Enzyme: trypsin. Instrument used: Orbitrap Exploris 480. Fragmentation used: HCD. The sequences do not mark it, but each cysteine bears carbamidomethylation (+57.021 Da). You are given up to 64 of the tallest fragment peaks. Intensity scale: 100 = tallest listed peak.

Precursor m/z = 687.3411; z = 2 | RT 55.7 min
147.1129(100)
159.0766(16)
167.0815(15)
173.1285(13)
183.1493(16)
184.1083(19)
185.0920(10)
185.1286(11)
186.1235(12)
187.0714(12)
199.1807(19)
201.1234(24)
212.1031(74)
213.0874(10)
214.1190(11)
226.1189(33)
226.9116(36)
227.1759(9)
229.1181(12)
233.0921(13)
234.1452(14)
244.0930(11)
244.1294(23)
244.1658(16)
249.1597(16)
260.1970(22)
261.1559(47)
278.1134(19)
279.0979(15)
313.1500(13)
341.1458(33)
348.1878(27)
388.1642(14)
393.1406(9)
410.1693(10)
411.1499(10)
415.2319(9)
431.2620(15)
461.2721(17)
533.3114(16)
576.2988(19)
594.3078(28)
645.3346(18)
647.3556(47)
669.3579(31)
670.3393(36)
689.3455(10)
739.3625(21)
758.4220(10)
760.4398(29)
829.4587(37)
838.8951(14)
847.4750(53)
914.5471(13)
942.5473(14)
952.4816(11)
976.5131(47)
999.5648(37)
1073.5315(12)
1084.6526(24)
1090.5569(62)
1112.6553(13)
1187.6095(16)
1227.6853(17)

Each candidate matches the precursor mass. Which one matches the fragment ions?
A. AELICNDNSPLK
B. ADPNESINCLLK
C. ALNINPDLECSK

B, sequence ADPNESINCLLK. b and y ions matched: 2 for A, 11 for B and 3 for C.

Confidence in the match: 99%
Assigned peaks:
147.11: y1
159.08: a2
187.07: b2
260.20: y2
341.15: internal PNE
388.16: internal INC
415.23: y7-H2O++
533.31: y4
594.31: y10++
647.36: y5
760.44: y6
829.46: y7-H2O
847.48: y7
976.51: y8
1073.53: y9-NH3
1090.56: y9
1187.61: y10